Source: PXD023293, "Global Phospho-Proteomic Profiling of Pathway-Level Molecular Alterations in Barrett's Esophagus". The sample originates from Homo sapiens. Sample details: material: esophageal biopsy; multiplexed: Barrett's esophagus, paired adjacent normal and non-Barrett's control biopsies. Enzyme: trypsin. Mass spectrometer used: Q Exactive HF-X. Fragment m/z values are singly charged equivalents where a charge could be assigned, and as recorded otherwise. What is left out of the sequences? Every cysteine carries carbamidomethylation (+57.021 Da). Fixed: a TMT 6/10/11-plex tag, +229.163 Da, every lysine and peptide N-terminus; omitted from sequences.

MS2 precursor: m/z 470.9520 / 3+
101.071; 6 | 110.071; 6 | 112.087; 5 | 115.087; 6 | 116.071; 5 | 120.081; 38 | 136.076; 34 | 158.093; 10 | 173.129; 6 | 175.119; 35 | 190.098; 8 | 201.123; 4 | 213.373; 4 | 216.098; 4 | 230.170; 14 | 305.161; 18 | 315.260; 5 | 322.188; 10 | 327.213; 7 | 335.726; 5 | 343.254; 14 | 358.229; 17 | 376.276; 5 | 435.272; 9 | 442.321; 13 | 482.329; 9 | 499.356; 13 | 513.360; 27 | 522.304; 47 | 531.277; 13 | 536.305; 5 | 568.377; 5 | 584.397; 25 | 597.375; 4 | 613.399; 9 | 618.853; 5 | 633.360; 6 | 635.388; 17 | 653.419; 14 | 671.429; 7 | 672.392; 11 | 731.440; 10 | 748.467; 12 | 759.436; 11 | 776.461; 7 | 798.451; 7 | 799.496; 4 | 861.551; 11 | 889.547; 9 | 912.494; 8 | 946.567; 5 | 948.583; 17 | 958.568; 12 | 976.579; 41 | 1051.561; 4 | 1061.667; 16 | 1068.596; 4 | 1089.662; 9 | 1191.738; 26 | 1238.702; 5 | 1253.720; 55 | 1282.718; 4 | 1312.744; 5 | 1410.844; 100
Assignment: IRNYLSIFR
Posterior probability: 0.99
Mods: only the fixed ones
Molecular formula: C63[13C]4H108N17[15N]O15
Theoretical neutral mass: 1409.8346 Da
Intensity explained: 64%
Bond coverage: 8 of 8
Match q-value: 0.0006
From protein: Calpain-1 catalytic subunit (CAPN1, P07384)
Position in protein: 617-625
Measured neutral mass: 1409.834 Da
Residues whose order the peaks leave open: none
Fragment matches:
Imm-R-NH3	112.087
Imm-F	120.081
Imm-Y	136.076
y(1)-NH3	158.093
internal LS-CO	173.129
y(1)	175.119
internal LS	201.123
cleaved tag	230.170
y(2)-NH3	305.161
a(1)	315.260
y(2)	322.188
b(1)	343.254
y(3)	435.272
b(2)-NH3	482.329
b(2)	499.356
y(4)	522.304
b(3)	613.399
y(5)	635.388
a(4)	748.467
b(4)-NH3	759.436
b(4)	776.461
y(6)	798.451
a(5)	861.551
b(5)	889.547
y(7)	912.494
a(6)	948.583
b(6)-H2O	958.568
b(6)	976.579
y(8)-NH3	1051.561
a(7)	1061.667
y(8)	1068.596
b(7)	1089.662
precursor	1410.844